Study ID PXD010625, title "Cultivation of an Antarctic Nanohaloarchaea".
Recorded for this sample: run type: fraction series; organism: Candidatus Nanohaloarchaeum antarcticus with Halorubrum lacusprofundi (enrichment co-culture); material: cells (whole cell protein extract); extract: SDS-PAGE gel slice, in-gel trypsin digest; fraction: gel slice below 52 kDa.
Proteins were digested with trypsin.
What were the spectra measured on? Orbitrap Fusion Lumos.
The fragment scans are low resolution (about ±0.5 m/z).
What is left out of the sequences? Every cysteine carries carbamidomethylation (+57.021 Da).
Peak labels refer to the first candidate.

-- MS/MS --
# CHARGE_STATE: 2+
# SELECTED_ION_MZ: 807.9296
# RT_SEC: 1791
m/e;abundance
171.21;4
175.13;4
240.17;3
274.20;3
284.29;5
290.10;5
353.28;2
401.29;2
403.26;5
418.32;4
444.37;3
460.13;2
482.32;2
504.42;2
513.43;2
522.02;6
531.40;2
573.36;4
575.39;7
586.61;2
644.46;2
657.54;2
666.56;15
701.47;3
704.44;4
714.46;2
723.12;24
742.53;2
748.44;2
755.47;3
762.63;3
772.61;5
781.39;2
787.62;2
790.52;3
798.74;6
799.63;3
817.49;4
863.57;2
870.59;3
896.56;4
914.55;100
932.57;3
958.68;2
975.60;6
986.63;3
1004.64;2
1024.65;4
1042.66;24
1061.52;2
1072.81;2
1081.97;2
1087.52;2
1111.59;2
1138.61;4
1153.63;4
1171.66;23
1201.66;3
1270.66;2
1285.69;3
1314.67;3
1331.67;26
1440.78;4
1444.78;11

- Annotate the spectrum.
  * 175.13 = y1 +R
* 290.10 = y2 +D
* 403.26 = y3 +L
* 504.42 = y4 +T
* 575.39 = y5 +A
* 704.44 = y6 +E
* 817.49 = y7 +L
* 914.55 = y8 +P
* 1042.66 = y9 +K
* 522.02 = y9++
* 1171.66 = y10 +E
* 1331.67 = y11 +C
* 666.56 = y11++
* 1444.78 = y12 +L
* 723.12 = y12++
* 772.61 = y13++ +V
* 171.21 = b2 +AV
* 284.29 = b3 +L
* 444.37 = b4 +C
* 573.36 = b5 +E
* 701.47 = b6 +K
* 1111.59 = b10
* 1440.78 = b13 +TLD
* 896.56 = y8-H2O
* 1024.65 = y9-H2O
* 1153.63 = y10-H2O
* 1314.67 = y11-NH3
* 781.39 = b7-NH3

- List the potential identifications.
  AVLCEKPLEATLDR
Probability: 99%

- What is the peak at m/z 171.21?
  The peak at m/z 171.21 is assigned to b2, which represents the first 2 residues (AV), charge 1+.

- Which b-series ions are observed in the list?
  b2, b3, b4, b5, b6, b10 and b13.